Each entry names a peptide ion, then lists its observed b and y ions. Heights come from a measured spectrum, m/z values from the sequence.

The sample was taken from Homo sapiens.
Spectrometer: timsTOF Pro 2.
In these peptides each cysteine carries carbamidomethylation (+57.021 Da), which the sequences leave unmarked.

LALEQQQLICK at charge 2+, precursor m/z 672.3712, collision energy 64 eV
1. 185.128 238 <b2>
2. 298.213 312 <b3>
3. 307.143 999 <y2>
4. 420.228 672 <y3>
5. 427.255 97 <b4>
6. 533.312 799 <y4>
7. 555.314 501 <b5>
8. 661.370 212 <y5>
9. 683.372 78 <b6>
10. 789.429 145 <y6>
11. 811.431 245 <b7>
12. 917.487 405 <y7>
13. 924.515 156 <b8>
14. 1046.530 520 <y8>
15. 1159.614 327 <y9>
16. 1230.651 134 <y10>

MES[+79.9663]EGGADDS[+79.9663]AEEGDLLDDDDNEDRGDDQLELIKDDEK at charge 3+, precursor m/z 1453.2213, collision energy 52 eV
1. 147.113 999 <y1>
2. 261.090 421 <b2>
3. 276.155 537 <y2>
4. 374.198 578 <y6 2+>
5. 391.182 660 <y3>
6. 428.089 702 <b3>
7. 495.261 454 <y8 2+>
8. 506.209 603 <y4>
9. 557.131 495 <b4>
10. 614.153 215 <b5>
11. 615.832 652 <y10 2+>
12. 634.304 941 <y5>
13. 671.174 322 <b6>
14. 742.211 438 <b7>
15. 747.388 446 <y6>
16. 837.421 685 <y14 2+>
17. 857.238 363 <b8>
18. 860.472 363 <y7>
19. 894.934 619 <y15 2+>
20. 959.455 487 <y16 2+>
21. 972.265 297 <b9>
22. 989.515 182 <y8>
23. 1016.477 429 <y17 2+>
24. 1073.990 462 <y18 2+>
25. 1102.599 347 <y9>
26. 1131.504 537 <y19 2+>
27. 1139.264 339 <b10>
28. 1189.017 438 <y20 2+>
29. 1230.658 347 <y10>
30. 1246.531 743 <y21 2+>
31. 1303.073 537 <y22 2+>
32. 1339.343 528 <b12>
33. 1345.685 297 <y11>
34. 1359.615 545 <y23 2+>
35. 1417.128 248 <y24 2+>
36. 1445.639 487 <y25 2+>
37. 1460.712 553 <y12>
38. 1506.990 793 <b27 2+>
39. 1510.160 388 <y26 2+>
40. 1517.733 454 <y13>
41. 1564.503 330 <b28 2+>
42. 1574.682 545 <y27 2+>
43. 1610.200 239 <y28 2+>
44. 1628.532 421 <b29 2+>
45. 1640.434 289 <b15>
46. 1673.834 215 <y14>
47. 1693.699 586 <y29 2+>
48. 1751.213 149 <y30 2+>
49. 1788.861 74 <y15>
50. 1806.138 165 <b32 2+>
51. 1808.726 520 <y31 2+>
52. 1844.245 644 <y32 2+>
53. 1866.602 83 <b17>
54. 1872.756 297 <y33 2+>
55. 1901.266 198 <y34 2+>
56. 1965.788 231 <y35 2+>
57. 1981.629 388 <b18>
58. 1984.241 611 <b35 2+>

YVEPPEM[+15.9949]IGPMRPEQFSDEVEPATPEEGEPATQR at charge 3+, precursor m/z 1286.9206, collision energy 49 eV
1. 175.119 853 <y1>
2. 392.182 500 <b3>
3. 404.225 775 <y3>
4. 557.262 612 <y10 2+>
5. 572.315 95 <y5>
6. 586.287 319 <b5>
7. 607.786 766 <y11 2+>
8. 691.831 672 <y13 2+>
9. 715.330 405 <b6>
10. 756.352 603 <y14 2+>
11. 757.363 758 <b13 2+>
12. 758.379 448 <y7>
13. 862.365 379 <b7>
14. 870.408 663 <y16 2+>
15. 887.422 646 <y8>
16. 975.449 284 <b8>
17. 1016.464 319 <y9>
18. 1044.971 207 <y19 2+>
19. 1113.517 551 <y10>
20. 1129.523 310 <b10>
21. 1174.532 603 <b20 2+>
22. 1214.565 715 <y11>
23. 1222.048 344 <y22 2+>
24. 1260.564 293 <b11>
25. 1285.602 388 <y12>
26. 1365.619 706 <y24 2+>
27. 1382.655 853 <y13>
28. 1414.146 405 <y25 2+>
29. 1442.656 999 <y26 2+>
30. 1499.198 818 <y27 2+>
31. 1511.697 164 <y14>
32. 1513.718 172 <b13>
33. 1579.702 233 <b28 2+>
34. 1610.766 172 <y15>
35. 1642.760 233 <b14>
36. 1685.764 379 <y30 2+>
37. 1734.290 680 <y31 2+>
38. 1739.808 77 <y16>
39. 1798.811 258 <y32 2+>

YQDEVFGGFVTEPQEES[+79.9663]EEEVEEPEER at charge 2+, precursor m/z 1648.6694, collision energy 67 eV
1. 175.119 455 <y1>
2. 292.129 439 <b2>
3. 304.162 699 <y2>
4. 407.156 244 <b3>
5. 530.257 999 <y4>
6. 536.199 577 <b4>
7. 635.267 455 <b5>
8. 659.299 512 <y5>
9. 782.336 430 <b6>
10. 788.342 666 <y6>
11. 839.357 235 <b7>
12. 887.411 471 <y7>
13. 896.378 309 <b8>
14. 1016.453 357 <y8>
15. 1043.447 211 <b9>
16. 1142.515 203 <b10>
17. 1145.496 528 <y9>
18. 1243.563 463 <b11>
19. 1274.538 422 <y10>
20. 1372.606 414 <b12>
21. 1441.537 235 <y11>
22. 1570.579 333 <y12>
23. 1855.802 366 <b16>
24. 1924.733 520 <y15>

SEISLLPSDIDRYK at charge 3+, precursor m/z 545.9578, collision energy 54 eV
1. 217.082 434 <b2>
2. 310.176 142 <y2>
3. 330.166 194 <b3>
4. 347.698 122 <y5 2+>
5. 417.198 349 <b4>
6. 448.727 137 <y7 2+>
7. 466.277 194 <y3>
8. 497.254 292 <y8 2+>
9. 553.796 236 <y9 2+>
10. 581.304 283 <y4>
11. 643.366 103 <b6>
12. 694.388 441 <y5>
13. 809.415 290 <y6>
14. 896.447 612 <y7>
15. 942.478 52 <b9>
16. 993.500 999 <y8>
17. 1106.584 108 <y9>
18. 1219.668 47 <y10>
19. 1306.700 25 <y11>

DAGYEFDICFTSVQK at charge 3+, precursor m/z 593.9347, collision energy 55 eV
1. 187.071 999 <b2>
2. 244.093 601 <b3>
3. 275.171 906 <y2>
4. 374.240 611 <y3>
5. 407.156 574 <b4>
6. 461.272 647 <y4>
7. 562.320 462 <y5>
8. 683.267 213 <b6>
9. 709.388 268 <y6>
10. 869.419 435 <y7>
11. 982.503 166 <y8>

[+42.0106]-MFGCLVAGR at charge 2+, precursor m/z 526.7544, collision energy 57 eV
1. 232.140 479 <y2>
2. 303.178 591 <y3>
3. 378.148 438 <b3>
4. 402.246 999 <y4>
5. 515.330 816 <y5>
6. 675.361 316 <y6>
7. 732.382 734 <y7>
8. 879.451 989 <y8>

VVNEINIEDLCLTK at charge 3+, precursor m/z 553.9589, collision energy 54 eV
1. 199.144 437 <b2>
2. 248.160 320 <y2>
3. 313.187 999 <b3>
4. 361.245 562 <y3>
5. 375.197 484 <y6 2+>
6. 442.230 515 <b4>
7. 521.275 375 <y4>
8. 555.314 312 <b5>
9. 634.359 905 <y5>
10. 669.357 437 <b6>
11. 749.386 460 <y6>
12. 782.441 180 <b7>
13. 878.429 601 <y7>
14. 991.513 367 <y8>
15. 1105.556 390 <y9>
16. 1218.640 273 <y10>

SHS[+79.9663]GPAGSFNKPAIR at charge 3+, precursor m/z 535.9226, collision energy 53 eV
1. 175.119 464 <y1>
2. 225.098 999 <b2>
3. 288.203 684 <y2>
4. 359.240 339 <y3>
5. 449.118 339 <b4>
6. 456.293 993 <y4>
7. 584.388 446 <y5>
8. 617.208 333 <b6>
9. 674.229 232 <b7>
10. 698.431 690 <y6>
11. 845.499 369 <y7>
12. 932.531 184 <y8>
13. 989.553 333 <y9>
14. 1060.590 660 <y10>
15. 1157.643 214 <y11>

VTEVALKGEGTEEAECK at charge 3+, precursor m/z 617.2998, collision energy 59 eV
1. 201.123 694 <b2>
2. 254.115 298 <y4 2+>
3. 307.143 652 <y2>
4. 330.166 576 <b3>
5. 429.234 291 <b4>
6. 436.186 361 <y3>
7. 507.223 999 <y4>
8. 619.272 812 <y11 2+>
9. 636.266 361 <y5>
10. 675.814 444 <y12 2+>
11. 711.332 375 <y13 2+>
12. 765.308 166 <y6>
13. 866.356 333 <y7>
14. 923.378 319 <y8>
15. 1052.420 340 <y9>
16. 1109.442 465 <y10>
17. 1237.536 132 <y11>
18. 1350.621 139 <y12>
19. 1421.658 395 <y13>

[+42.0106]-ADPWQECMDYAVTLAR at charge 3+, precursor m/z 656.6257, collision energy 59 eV
1. 175.119 283 <y1>
2. 246.156 496 <y2>
3. 359.240 503 <y3>
4. 460.288 590 <y4>
5. 512.214 165 <b4>
6. 559.356 999 <y5>
7. 630.393 653 <y6>
8. 640.273 370 <b5>
9. 769.315 393 <b6>
10. 793.457 315 <y7>
11. 908.484 716 <y8>
12. 1039.524 79 <y9>
13. 1199.555 724 <y10>
14. 1328.597 252 <y11>

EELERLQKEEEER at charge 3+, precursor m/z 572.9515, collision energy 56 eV
1. 175.119 596 <y1>
2. 259.092 346 <b2>
3. 304.162 340 <y2>
4. 562.247 999 <y4>
5. 691.289 221 <y5>
6. 770.404 335 <b6>
7. 819.384 477 <y6>
8. 898.463 352 <b7>
9. 1026.558 443 <b8>